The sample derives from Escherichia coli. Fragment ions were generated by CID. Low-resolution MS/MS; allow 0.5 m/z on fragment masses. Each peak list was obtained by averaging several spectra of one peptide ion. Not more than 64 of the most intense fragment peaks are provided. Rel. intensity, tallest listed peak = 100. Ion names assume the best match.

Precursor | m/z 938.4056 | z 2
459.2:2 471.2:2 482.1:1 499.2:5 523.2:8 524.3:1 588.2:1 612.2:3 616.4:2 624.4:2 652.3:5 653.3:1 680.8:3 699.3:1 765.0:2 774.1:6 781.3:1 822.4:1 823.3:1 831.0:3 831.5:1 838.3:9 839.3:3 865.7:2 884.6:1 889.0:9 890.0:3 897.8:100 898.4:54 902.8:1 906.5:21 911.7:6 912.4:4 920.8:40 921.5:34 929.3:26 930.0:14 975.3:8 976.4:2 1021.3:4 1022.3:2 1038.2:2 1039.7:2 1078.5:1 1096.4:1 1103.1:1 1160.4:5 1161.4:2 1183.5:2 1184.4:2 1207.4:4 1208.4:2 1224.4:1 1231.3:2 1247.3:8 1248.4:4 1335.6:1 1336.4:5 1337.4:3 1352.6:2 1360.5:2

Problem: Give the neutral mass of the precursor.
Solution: The expression (m/z − 1.00728) × 2 evaluates to 1874.797 Da.

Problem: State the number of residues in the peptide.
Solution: 17 amino acid residues.

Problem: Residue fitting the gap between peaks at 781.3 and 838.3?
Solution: Difference 57.0, in line with glycine (G) (residue mass 57.0).

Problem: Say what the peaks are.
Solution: 499.2 = b_4-NH3 | 523.2 = y_5 | 524.3 = y_5 iso1 | 612.2 = b_5-NH3 | 624.4 = y_12(2+) | 652.3 = y_6 | 653.3 = y_6 iso1 | 680.8 = y_13(2+) | 781.3 = y_7 | 831.0 = y_15(2+) | 838.3 = y_8 | 839.3 = y_8 iso1 | 929.3 = parent-H2O(2+) | 975.3 = y_9 | 976.4 = y_9 iso1 | 1160.4 = y_11 | 1161.4 = y_11 iso1 | 1207.4 = b_11-NH3 | 1208.4 = b_11-NH3 iso1 | 1247.3 = y_12 | 1248.4 = y_12 iso1

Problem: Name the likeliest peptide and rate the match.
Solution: QSNWLSGQHGEEGGSM[Oxidation]R [0.99]

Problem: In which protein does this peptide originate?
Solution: Uncharacterized protein YjeI (yjeI, P0AF70), residues 53 to 69.

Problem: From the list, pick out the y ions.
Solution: y5, y6, y7, y8, y9, y11, y12, y13 and y15.